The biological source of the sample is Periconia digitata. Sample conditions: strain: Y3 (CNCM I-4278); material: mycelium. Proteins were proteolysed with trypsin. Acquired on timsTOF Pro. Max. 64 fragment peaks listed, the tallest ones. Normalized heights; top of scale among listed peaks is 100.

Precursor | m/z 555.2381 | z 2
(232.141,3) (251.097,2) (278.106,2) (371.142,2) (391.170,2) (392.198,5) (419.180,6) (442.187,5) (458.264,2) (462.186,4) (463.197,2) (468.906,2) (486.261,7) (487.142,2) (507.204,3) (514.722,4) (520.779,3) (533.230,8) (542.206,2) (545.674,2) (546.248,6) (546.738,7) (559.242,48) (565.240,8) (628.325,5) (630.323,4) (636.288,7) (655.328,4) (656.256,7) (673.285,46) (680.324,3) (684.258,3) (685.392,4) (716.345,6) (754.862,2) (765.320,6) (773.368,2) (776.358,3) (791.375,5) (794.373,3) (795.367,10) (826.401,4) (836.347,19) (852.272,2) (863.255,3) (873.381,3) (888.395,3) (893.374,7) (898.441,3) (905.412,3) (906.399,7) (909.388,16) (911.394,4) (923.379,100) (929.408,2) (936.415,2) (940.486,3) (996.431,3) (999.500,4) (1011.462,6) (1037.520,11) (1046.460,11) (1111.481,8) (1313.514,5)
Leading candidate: SVSYNPDDGR, probability 99%
Modifications: none
Formula: C45H68N14O19
Error: -15.2 ppm
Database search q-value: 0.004
Neutral mass: 1108.462 Da
Residues whose order the peaks leave open: S1-V2, G9-R10
Peak annotations:
923.379,y8
559.242,y5
673.285,y6
836.347,y7
533.230,b5-H2O
656.256,y6-NH3
462.186,y4
232.141,y2